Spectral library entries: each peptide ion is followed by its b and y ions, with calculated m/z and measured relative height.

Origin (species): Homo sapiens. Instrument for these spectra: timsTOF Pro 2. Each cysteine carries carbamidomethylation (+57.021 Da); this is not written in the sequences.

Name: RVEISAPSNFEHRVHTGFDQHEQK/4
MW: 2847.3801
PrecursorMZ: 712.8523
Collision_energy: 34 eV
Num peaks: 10
498.30 83 b4
585.34 34 b5
656.37 100 b6
669.33 37 y5
809.90 39 y13^2
811.92 75 b14^2
954.50 29 b9
988.45 19 y8
1089.50 36 y9
1097.01 26 y18^2

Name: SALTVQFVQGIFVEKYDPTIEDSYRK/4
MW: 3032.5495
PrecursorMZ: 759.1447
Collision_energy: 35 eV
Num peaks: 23
272.16 65 b3
373.21 55 b4
455.74 90 y7^2
554.79 67 y9^2
600.34 46 b6
668.34 51 y5
693.83 49 y11^2
747.40 100 b7
757.88 73 y12^2
797.38 68 y6
822.40 71 y13^2
846.47 40 b8
871.93 18 y14^2
910.46 56 y7
945.47 61 y15^2
1030.52 30 y17^2
1031.55 24 b10
1094.55 36 y18^2
1108.56 72 y9
1144.08 44 y19^2
1217.62 35 y20^2
1223.59 37 y10
1281.65 51 y21^2

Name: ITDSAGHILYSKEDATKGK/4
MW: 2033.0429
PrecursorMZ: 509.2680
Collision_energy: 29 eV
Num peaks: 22
215.14 85 b2
482.26 62 y9^2
504.31 89 y5
563.79 52 y10^2
619.34 63 y6
620.33 65 y11^2
676.87 64 y12^2
682.32 63 b7
745.40 54 y13^2
748.38 74 y7
773.91 95 y14^2
795.40 77 b8
809.43 68 y15^2
852.95 100 y16^2
876.48 26 y8
910.46 58 y17^2
944.48 65 b18^2
963.51 39 y9
1126.57 49 y10
1239.66 38 y11
1352.74 23 y12
1415.72 11 b13

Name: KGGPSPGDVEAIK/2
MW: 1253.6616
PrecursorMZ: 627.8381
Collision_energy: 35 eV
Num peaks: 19
243.15 26 b3
260.20 76 y2
331.23 35 y3
427.23 37 b5
460.28 33 y4
559.34 23 y5
581.30 48 b7
674.37 46 y6
696.33 32 b8
731.39 38 y7
795.40 28 b9
828.45 100 y8
915.48 51 y9
924.44 59 b10
995.48 52 b11
1012.53 22 y10
1069.55 13 y11
1108.56 66 b12
1126.57 26 y12

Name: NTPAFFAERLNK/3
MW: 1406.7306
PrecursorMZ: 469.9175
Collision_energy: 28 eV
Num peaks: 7
512.78 100 y8^2
548.30 77 y9^2
596.83 68 y10^2
659.38 50 y5
730.42 40 y6
877.49 92 y7
1024.56 35 y8

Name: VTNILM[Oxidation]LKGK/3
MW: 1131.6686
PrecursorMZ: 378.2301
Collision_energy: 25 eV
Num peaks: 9
332.23 100 y3
409.76 80 y7^2
428.25 83 b4
445.31 73 y4
466.78 96 y8^2
517.31 92 y9^2
592.35 83 y5
705.43 64 y6
818.52 89 y7

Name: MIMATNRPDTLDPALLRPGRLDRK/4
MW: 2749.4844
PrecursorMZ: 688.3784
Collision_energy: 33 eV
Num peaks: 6
376.17 100 b3
447.21 54 b4
696.43 97 y12^2
753.95 95 y13^2
1030.48 82 b9
1359.64 58 b12

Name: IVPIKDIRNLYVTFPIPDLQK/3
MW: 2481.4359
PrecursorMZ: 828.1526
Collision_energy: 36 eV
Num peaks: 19
388.26 52 y3
423.30 43 b4
600.34 61 y5
663.40 83 b11^2
712.93 52 b12^2
763.46 37 b13^2
810.47 27 y7
836.99 44 b14^2
852.48 100 y14^2
885.52 43 b15^2
909.02 26 y15^2
942.06 23 b16^2
957.54 44 y8
966.53 59 y16^2
1030.58 53 y17^2
1058.59 31 y9
1087.12 31 y18^2
1135.65 63 y19^2
1157.66 44 y10

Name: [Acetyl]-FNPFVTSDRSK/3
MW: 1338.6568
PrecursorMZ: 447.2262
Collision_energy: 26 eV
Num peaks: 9
347.18 31 y6^2
470.25 44 y8^2
518.77 100 y9^2
575.80 36 y10^2
592.30 18 y5
647.32 21 b5
693.35 33 y6
792.42 37 y7
939.49 14 y8

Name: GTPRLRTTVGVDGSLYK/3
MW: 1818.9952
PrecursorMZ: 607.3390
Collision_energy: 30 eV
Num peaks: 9
310.18 100 y2
520.30 86 b10^2
567.31 82 y5
627.35 73 b12^2
682.34 55 y6
699.38 74 b14^2
755.92 91 b15^2
837.45 68 b16^2
1038.55 48 y10

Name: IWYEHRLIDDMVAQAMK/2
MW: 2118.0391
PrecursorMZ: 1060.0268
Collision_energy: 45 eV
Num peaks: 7
477.25 100 y4
647.35 66 y6
778.40 52 y7
893.42 41 y8
1226.63 96 b9
1390.72 38 y12
1527.78 27 y13

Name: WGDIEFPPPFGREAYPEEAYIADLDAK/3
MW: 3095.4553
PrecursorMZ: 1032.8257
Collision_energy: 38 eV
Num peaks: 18
359.14 63 b3
446.26 20 y4
601.26 39 b5
632.33 18 y6
667.83 42 y12^2
745.41 22 y7
748.33 100 b6
749.36 29 y13^2
800.38 35 b14^2
845.38 27 b7
881.91 9 b15^2
908.47 21 y8
1078.02 34 y19^2
1126.55 31 y20^2
1175.07 43 y21^2
1248.61 14 y22^2
1313.13 22 y23^2
1334.65 24 y12

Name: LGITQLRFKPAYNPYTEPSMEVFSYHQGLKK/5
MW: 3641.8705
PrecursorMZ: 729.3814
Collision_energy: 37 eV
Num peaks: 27
437.25 34 y7^2
445.31 48 y4
480.77 51 y8^2
573.37 96 y5
603.84 79 y10^2
626.39 66 b6
668.36 82 y11^2
694.91 100 b12^2
710.43 29 y6
751.93 76 b13^2
777.39 68 y13^2
782.49 60 b7
800.45 76 b14^2
825.92 58 y14^2
873.49 41 y7
890.44 61 y15^2
932.51 53 b16^2
940.96 54 y16^2
960.53 43 y8
997.03 55 b17^2
1022.50 71 y17^2
1057.65 36 b9
1071.02 46 y18^2
1089.07 89 b19^2
1107.59 33 y9
1154.59 40 b20^2
1335.71 26 y11